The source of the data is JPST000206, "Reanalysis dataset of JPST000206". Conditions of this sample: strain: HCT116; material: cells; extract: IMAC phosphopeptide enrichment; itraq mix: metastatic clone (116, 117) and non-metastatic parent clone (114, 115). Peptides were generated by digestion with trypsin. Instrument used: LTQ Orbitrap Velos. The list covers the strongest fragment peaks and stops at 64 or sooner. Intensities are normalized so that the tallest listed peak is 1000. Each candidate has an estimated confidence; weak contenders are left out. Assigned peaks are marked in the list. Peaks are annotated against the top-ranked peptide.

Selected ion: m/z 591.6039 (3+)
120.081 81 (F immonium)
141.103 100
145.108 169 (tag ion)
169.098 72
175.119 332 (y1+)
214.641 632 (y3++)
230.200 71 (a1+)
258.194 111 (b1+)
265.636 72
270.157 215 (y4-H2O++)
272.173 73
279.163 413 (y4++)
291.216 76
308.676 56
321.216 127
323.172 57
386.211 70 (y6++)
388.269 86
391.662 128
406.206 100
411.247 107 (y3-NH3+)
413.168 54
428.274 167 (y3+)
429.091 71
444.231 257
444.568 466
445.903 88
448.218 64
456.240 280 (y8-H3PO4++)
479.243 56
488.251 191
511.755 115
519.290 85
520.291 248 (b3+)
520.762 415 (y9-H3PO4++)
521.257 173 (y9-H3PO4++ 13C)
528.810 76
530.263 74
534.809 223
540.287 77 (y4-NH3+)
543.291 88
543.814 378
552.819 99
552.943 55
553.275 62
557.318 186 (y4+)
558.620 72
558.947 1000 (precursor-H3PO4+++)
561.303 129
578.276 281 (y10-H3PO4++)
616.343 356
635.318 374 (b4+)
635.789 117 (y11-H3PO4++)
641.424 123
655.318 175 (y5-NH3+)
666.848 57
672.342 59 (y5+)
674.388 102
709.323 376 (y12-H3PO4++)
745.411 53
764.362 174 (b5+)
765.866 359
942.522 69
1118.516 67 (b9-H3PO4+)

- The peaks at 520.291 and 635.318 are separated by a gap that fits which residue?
  The two peaks differ by 115.027; this matches aspartate (D), residue mass 115.027.

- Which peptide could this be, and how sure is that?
  [iTRAQ4plex]-LFDDEAS[Phospho]VDEPRR
Reliability: near certain
Could also be: nothing close

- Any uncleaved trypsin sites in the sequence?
  1, located after R12.

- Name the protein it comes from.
  InaD-like protein (PATJ, Q8NI35), residues 639 to 651.